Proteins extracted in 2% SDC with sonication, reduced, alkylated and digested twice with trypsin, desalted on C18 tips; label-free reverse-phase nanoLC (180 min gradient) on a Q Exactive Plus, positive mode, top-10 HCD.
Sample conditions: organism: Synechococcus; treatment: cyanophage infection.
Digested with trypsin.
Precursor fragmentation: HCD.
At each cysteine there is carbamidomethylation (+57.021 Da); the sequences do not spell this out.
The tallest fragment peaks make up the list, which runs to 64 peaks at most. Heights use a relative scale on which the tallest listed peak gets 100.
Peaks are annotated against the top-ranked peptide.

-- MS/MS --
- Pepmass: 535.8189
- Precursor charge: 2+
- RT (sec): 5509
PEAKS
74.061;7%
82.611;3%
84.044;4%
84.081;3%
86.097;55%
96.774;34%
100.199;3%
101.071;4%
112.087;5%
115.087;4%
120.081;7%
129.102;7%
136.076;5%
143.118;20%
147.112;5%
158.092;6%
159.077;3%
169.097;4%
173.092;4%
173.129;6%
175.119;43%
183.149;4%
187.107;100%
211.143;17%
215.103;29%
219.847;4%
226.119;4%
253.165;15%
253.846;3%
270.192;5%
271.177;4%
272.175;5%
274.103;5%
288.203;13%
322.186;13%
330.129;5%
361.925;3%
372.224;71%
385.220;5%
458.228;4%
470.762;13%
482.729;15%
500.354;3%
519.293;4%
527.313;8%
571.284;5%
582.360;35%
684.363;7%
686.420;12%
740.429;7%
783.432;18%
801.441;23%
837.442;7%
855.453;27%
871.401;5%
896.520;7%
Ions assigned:
- y1, 175.12
- y2, 288.20
- y4, 500.35
- y6, 686.42
- y7, 801.44
- b2, 270.19
- b3, 385.22
- b5, 571.28
- b6, 684.36
- b7, 783.43
- b8, 896.52
- y1-NH3, 158.09
- y2-NH3, 271.18
- y8-NH3++, 470.76
- b2-NH3, 253.17
- imm(E-H2O), 84.04
- imm(L/I), 86.10
- imm(R-NH3), 112.09
Peptide call: LRDGEIVLR
Posterior probability: 99%
Chemical formula: C46H83N15O14
Monoisotopic mass: 1069.6244 Da
Error: -1.1 ppm
Bond coverage: 6 of 8
Measured neutral mass: 1069.623 Da
Specificity: one end was not made by the enzyme
Residues the ladder does not order: L1-R2, G4-E5